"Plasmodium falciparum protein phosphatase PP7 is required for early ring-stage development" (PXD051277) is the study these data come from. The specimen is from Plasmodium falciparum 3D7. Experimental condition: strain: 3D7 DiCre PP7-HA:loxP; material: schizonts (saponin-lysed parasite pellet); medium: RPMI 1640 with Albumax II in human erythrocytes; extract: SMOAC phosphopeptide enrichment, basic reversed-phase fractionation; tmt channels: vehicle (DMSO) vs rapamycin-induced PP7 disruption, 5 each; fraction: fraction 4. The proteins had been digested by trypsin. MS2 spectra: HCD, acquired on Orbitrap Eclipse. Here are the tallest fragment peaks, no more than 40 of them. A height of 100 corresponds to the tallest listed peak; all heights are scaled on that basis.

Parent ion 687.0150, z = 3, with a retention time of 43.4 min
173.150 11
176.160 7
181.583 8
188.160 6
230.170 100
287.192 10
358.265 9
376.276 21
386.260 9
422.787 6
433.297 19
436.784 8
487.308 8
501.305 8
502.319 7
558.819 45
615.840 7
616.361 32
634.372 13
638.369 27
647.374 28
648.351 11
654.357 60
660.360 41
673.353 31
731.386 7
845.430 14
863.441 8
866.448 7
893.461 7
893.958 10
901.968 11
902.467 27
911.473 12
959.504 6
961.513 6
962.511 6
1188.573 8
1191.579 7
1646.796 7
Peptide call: [TMT6plex]-GVK[TMT6plex]EEDNDGGS[Phospho]GK[TMT6plex] 99%
Modified residues: a TMT 6/10/11-plex tag on the N-terminus, a TMT 6/10/11-plex tag on K3, phosphorylation on S11 and a TMT 6/10/11-plex tag on K13
Formula: C74[13C]12H143N19[15N]3O33P
Precursor mass error: -0.4 ppm
Intensity explained: 59%
Bonds covered: 9 of 12
Protein match: Pre-mRNA-splicing helicase BRR2, putative (PF3D7_0422500, Q8IFP1)
Observed mass: 2058.023 Da
Order not shown by the fragments: K3-E4, G9-S11
Peak assignments: [(230.170, "intact tag"), (287.192, "b1"), (358.265, "a2"), (376.276, "y1"), (386.260, "b2"), (433.297, "y2"), (436.784, "b4^2"), (487.308, "int K[TMT6plex]E"), (501.305, "b5^2"), (502.319, "y3-H3PO4"), (558.819, "b6^2"), (615.840, "b7^2"), (616.361, "y5-H3PO4"), (654.357, "prec-H3PO4^3"), (673.353, "b8^2"), (731.386, "y6-H3PO4"), (845.430, "y7-H3PO4")]